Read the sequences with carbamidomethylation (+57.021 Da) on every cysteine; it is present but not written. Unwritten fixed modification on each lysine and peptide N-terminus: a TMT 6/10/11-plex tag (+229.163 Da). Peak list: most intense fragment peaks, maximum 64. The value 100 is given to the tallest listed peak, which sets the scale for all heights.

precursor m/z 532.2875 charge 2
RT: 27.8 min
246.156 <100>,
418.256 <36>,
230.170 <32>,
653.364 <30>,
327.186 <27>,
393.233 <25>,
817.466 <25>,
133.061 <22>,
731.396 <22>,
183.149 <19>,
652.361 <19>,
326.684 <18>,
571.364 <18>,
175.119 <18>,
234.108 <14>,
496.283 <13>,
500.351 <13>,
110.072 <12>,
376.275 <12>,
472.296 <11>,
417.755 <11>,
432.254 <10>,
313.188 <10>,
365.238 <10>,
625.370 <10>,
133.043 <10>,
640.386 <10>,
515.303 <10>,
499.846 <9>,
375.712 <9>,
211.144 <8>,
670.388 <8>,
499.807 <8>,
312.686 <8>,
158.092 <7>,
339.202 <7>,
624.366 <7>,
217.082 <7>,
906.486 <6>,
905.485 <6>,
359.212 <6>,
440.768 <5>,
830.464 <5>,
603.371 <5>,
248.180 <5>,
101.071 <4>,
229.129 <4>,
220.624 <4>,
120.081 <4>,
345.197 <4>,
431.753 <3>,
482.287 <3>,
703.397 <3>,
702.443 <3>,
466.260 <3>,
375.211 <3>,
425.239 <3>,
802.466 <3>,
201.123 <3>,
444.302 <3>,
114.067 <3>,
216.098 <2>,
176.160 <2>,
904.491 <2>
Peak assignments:
C(cam) immonium	133.043
y1	133.061
y2-H2O	216.098
y2-NH3	217.082
whole tag	230.170
y2	234.108
b1	359.212
a2	444.302
b2	472.296
b3	571.364
a4	703.397
b4	731.396
a5	802.466
b5	830.464
Ranking:
1) EIVCVTN [likely, 80%]
Precursor neutral mass: 1062.560 Da

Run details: Sample organism: Oceanidesulfovibrio marinus. Experimental condition: run type: fraction series; strain: CS1; material: cells. Peptides were produced with trypsin as the protease. Recorded with HCD fragmentation (instrument: Q Exactive Plus).